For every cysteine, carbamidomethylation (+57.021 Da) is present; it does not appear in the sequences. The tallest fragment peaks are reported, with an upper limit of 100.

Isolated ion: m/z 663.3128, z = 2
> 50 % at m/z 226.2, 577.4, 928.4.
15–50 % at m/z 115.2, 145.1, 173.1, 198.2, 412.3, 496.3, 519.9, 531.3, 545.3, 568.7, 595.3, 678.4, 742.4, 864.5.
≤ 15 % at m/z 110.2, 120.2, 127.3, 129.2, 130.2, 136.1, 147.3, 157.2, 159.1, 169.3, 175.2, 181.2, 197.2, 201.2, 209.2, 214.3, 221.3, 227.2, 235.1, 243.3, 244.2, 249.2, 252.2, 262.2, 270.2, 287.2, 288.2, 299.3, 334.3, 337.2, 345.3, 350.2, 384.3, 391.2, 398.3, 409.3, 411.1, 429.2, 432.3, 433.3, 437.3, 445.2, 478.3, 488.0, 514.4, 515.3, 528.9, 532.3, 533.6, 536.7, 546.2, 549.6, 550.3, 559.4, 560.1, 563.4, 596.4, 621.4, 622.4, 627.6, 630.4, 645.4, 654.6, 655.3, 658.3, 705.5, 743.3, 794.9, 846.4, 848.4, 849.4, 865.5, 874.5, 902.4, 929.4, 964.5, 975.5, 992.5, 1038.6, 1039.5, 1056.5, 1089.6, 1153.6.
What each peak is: immonium F = 120.2 | y_1-H2O = 129.2 | a_2 = 145.1 | y_1 = 147.3 | immonium W = 159.1 | b_2 = 173.1 | b_3-H2O = 252.2 | y_2 = 262.2 | b_3 = 270.2 | y_3-H2O = 391.2 | b_4 = 398.3 | y_3 = 409.3 | y_4-H2O = 478.3 | y_4 = 496.3 | y_8-H2O(2+) = 519.9 | y_9(2+) = 577.4 | y_5 = 595.3 | y_5 13C = 596.4 | precursor-H2O(2+) = 654.6 | y_6 = 742.4 | y_6 13C = 743.3 | y_7 = 928.4 | y_7 13C = 929.4 | y_8-H2O = 1038.6 | y_8-NH3 = 1039.5 | y_8 = 1056.5 | y_9 = 1153.6
Call: ATPQWFVSM[+15.9949]DK (99%)
Modified residues: oxidation on M9
Chemical formula: C60H88N14O18S
Intensity explained: 43%
Bond coverage: 9 of 10
Observed mass: 1324.611 Da
Residues the ladder does not order: A1-T2

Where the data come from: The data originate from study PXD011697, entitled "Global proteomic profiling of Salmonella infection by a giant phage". Recorded for this sample: organism: Salmonella enterica serovar Typhimurium; material: cells; medium: M9CA medium with glucose. For digestion, trypsin was used. The data come from Orbitrap Fusion Lumos. Fragments were measured at unit resolution, so match them within 0.5 m/z.